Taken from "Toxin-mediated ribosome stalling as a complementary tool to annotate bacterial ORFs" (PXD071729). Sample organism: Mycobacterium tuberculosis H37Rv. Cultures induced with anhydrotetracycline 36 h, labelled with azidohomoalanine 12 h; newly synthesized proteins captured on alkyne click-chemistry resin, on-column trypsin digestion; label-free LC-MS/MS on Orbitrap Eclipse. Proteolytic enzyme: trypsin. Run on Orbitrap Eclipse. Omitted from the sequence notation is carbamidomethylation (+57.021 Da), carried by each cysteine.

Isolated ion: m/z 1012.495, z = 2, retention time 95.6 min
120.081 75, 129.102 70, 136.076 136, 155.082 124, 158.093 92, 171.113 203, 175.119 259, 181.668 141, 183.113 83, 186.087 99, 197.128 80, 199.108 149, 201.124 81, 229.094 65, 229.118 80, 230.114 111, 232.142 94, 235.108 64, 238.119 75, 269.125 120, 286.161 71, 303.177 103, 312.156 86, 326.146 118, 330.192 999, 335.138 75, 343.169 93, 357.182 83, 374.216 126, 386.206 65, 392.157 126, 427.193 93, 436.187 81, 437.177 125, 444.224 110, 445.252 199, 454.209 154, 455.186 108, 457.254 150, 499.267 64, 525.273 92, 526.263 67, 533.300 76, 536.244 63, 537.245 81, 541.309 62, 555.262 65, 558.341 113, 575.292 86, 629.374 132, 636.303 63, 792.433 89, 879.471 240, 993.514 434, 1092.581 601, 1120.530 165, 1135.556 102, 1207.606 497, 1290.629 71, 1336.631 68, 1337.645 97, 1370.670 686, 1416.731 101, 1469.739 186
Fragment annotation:
| m/z | ion |
|---|---|
| 136.076 | Imm-Y |
| 155.082 | int. PG |
| 158.093 | y1-NH3 |
| 171.113 | a2 |
| 175.119 | y1 |
| 186.087 | int. GQ |
| 199.108 | b2 |
| 229.094 | int. GNG |
| 232.142 | y2 |
| 235.108 | int. YA |
| 238.119 | b3-H2O |
| 269.125 | int. PGN |
| 303.177 | y3 |
| 326.146 | int. PGNG |
| 374.216 | y4 |
| 427.193 | b5 |
| 445.252 | y5 |
| 537.245 | b6-H2O |
| 541.309 | y6-NH3 |
| 558.341 | y6 |
| 629.374 | y7 |
| 636.303 | b7-H2O |
| 792.433 | y8 |
| 879.471 | y9 |
| 993.514 | y10 |
| 1092.581 | y11 |
| 1207.606 | y12 |
| 1370.670 | y13 |
| 1469.739 | y14 |
First choice: TPGNGQVYDVNSYALAAAGR [0.99]
Elemental formula: C87H134N26O30 | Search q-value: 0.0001 | Source protein: Molybdopterin molybdenumtransferase 1 (moeA1, P9WJQ7) | Position in protein: 208-227 | Observed mass: 2022.975 Da | Order not fixed by the main ion series: T1-P2, G3-G5